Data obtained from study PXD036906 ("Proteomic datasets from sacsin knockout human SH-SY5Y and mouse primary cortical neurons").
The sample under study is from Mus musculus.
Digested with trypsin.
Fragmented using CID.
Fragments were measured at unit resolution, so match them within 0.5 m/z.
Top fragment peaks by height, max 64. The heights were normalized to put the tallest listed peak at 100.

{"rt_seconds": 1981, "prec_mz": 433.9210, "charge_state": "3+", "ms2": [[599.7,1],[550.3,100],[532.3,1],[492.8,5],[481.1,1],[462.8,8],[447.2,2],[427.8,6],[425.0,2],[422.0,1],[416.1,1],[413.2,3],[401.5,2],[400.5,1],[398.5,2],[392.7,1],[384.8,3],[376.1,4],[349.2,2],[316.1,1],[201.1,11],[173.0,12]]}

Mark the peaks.
* 173.0 = a2
* 201.1 = b2
* 376.1 = y1
* 462.8 = b9²⁺
* 492.8 = y7²⁺
* 550.3 = y8²⁺

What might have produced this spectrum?
1. TVDLSSHLAK(tmt) (99%)